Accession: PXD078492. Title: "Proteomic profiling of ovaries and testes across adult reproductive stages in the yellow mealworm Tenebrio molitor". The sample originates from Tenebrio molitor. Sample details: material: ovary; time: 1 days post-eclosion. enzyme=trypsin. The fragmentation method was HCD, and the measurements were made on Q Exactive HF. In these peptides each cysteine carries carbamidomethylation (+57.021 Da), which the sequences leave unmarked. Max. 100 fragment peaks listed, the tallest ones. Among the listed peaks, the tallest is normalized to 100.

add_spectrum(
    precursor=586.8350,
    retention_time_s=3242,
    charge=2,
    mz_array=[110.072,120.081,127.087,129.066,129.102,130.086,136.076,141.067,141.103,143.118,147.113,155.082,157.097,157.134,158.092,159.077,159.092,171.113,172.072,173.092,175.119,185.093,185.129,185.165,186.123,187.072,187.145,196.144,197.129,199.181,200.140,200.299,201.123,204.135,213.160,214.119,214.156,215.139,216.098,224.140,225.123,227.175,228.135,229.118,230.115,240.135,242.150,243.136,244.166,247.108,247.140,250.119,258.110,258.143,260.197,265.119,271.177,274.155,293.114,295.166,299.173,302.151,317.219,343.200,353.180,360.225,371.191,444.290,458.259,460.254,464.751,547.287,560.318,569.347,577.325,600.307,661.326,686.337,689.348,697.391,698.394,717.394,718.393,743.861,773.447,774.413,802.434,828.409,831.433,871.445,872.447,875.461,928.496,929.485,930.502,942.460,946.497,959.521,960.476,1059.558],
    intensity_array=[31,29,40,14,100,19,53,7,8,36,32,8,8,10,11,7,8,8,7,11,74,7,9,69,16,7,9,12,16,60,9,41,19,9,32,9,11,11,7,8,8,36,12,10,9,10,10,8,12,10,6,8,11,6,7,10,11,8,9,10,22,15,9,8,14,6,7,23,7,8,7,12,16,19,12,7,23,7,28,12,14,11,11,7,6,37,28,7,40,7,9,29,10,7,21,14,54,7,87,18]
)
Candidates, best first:
1. ILATGGTDGIVR, 99%
Calculated monoisotopic mass: 1171.6561 Da | Explained intensity: 21% | Bond coverage: 6 of 11 | Taxon: Tenebrio molitor | Order not fixed by the main ion series: G6-D8, G9-V11
What each peak is: 175.12 y1, 199.18 a2, 946.50 y10, 774.41 y8, 227.18 b2, 875.46 y9, 444.29 y4, 158.09 y1-17, 717.39 y7, 928.50 y10-18, 230.12 int. ATG, 343.20 int. LATG, 216.10 int. TGG, 464.75 y10-18^2